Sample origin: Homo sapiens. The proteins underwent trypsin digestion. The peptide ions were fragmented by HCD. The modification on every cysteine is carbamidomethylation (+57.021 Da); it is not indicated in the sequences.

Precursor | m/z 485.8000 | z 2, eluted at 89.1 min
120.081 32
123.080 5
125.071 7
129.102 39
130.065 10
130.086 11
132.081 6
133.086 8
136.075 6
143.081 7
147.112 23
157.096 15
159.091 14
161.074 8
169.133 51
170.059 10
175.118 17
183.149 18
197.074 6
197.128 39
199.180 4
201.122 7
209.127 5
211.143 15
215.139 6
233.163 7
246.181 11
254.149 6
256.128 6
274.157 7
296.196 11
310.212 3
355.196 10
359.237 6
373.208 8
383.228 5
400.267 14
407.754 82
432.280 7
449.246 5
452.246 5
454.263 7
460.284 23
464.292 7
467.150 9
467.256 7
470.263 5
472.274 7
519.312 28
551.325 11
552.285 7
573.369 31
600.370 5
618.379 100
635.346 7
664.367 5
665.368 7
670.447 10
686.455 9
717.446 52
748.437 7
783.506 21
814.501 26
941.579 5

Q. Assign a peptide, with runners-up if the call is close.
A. [+43.0058]-LPVVSSVVK (very high)

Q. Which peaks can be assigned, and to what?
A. 129.102 a1 | 130.086 y1-17 | 147.112 y1 | 157.096 b1 | 169.133 PV-28 internal | 197.128 PV internal | 246.181 y2 | 254.149 b2 | 296.196 PVV internal | 373.208 VVSS internal | 383.228 PVVS internal | 407.754 y8^2 | 432.280 y4 | 519.312 y5 | 600.370 y6-18 | 618.379 y6 | 717.446 y7 | 814.501 y8

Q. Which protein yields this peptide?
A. Zinc finger CCCH domain-containing protein 14 (ZC3H14, Q6PJT7), residues 296 to 304.

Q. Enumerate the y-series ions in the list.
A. y1, y2, y4, y5, y6, y7 and y8.

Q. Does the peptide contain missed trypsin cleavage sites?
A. None were missed.